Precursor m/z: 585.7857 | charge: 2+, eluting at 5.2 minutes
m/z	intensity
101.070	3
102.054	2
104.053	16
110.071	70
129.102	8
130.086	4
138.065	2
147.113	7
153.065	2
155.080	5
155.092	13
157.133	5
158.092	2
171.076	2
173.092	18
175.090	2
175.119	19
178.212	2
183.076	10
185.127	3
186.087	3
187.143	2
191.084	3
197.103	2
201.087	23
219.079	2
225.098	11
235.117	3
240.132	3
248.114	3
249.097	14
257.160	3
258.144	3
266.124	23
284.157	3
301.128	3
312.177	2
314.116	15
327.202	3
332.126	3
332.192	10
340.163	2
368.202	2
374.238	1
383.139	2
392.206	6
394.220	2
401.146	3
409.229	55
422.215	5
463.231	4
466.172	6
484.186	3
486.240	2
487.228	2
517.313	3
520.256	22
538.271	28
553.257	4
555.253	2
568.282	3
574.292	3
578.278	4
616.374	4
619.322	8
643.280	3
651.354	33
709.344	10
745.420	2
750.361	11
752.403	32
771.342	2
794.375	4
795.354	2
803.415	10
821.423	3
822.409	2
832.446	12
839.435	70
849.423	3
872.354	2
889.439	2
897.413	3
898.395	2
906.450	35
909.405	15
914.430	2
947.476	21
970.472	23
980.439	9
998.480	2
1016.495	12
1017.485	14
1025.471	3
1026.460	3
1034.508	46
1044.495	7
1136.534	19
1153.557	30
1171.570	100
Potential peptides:
1. EAMSTIEPHR (good)
Mods: none
Calculated monoisotopic mass: 1169.5499 Da
Precursor mass error: +5.9 ppm
Backbone bonds with an ion: 8 of 9
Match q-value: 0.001
Measured neutral mass: 1169.557 Da
Matched peaks:
m/z 102.054: a_1
m/z 104.053: imm. M
m/z 110.071: imm. H
m/z 158.092: y_1-NH3
m/z 173.092: a_2
m/z 175.119: y_1
m/z 183.076: b_2-H2O
m/z 191.084: int. MS-CO
m/z 201.087: b_2
m/z 219.079: int. MS
m/z 235.117: int. PH
m/z 312.177: y_2
m/z 314.116: b_3-H2O
m/z 332.126: b_3
m/z 392.206: y_3-NH3
m/z 401.146: b_4-H2O
m/z 409.229: y_3
m/z 520.256: y_4-H2O
m/z 538.271: y_4
m/z 651.354: y_5
m/z 752.403: y_6
m/z 821.423: y_7-H2O
m/z 822.409: y_7-NH3
m/z 839.435: y_7
m/z 970.472: y_8

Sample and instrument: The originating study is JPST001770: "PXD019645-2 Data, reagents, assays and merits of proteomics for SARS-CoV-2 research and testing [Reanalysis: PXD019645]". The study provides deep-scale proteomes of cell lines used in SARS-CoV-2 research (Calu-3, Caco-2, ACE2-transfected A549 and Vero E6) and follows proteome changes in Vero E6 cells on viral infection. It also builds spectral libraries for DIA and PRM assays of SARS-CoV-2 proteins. Cleaved with trypsin. Instrument of acquisition: Orbitrap Fusion Lumos.